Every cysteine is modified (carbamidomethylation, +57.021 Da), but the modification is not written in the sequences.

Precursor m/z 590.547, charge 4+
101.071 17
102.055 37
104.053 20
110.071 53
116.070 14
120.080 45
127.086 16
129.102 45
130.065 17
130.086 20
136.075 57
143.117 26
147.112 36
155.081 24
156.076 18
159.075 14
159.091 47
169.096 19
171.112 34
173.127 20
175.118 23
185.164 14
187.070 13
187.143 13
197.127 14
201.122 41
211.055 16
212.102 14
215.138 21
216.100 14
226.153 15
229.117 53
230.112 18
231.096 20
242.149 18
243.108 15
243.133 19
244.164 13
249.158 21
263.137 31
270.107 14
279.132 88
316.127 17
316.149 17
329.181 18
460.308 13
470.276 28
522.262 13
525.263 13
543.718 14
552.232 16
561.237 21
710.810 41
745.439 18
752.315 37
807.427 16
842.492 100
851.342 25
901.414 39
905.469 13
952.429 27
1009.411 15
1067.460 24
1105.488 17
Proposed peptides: {"WESNTGHHTALEGPPGDILTVK": "probable, 90%"}
Calculated monoisotopic mass: 2358.1604 Da | Backbone bonds with an ion: 7 of 21 | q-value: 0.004 | Observed mass: 2358.159 Da
Fragment ions:
101.071 17 ?
102.055 37 E immonium
104.053 20 ?
110.071 53 H immonium
116.070 14 ?
120.080 45 ?
127.086 16 ?
129.102 45 y1-H2O
130.065 17 ?
130.086 20 y1-NH3
136.075 57 ?
143.117 26 ?
147.112 36 y1
155.081 24 ?
156.076 18 ?
159.075 14 ?
159.091 47 W immonium
169.096 19 ?
171.112 34 ?
173.127 20 ?
175.118 23 ?
185.164 14 ?
187.070 13 ?
187.143 13 ?
197.127 14 ?
201.122 41 ?
211.055 16 ?
212.102 14 ?
215.138 21 ?
216.100 14 ?
226.153 15 ?
229.117 53 ?
230.112 18 ?
231.096 20 ?
242.149 18 ?
243.108 15 ?
243.133 19 ?
244.164 13 ?
249.158 21 ?
263.137 31 ?
270.107 14 internal PGD
279.132 88 ?
316.127 17 b2
316.149 17 ?
329.181 18 ?
460.308 13 y4
470.276 28 y9^2
522.262 13 ?
525.263 13 ?
543.718 14 ?
552.232 16 b10-H2O^2
561.237 21 b10^2
710.810 41 b13^2
745.439 18 y7
752.315 37 ?
807.427 16 ?
842.492 100 y8
851.342 25 ?
901.414 39 ?
905.469 13 ?
952.429 27 ?
1009.411 15 ?
1067.460 24 ?
1105.488 17 ?

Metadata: Taxonomy: Actinia fragacea. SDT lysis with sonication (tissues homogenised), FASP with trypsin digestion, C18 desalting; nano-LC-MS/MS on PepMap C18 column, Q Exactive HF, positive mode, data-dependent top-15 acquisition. Conditions of this sample: extract: SDT buffer protein extract, trypsin digest. For digestion, trypsin was used. Spectra were acquired by HCD fragmentation; the instrument was Q Exactive HF.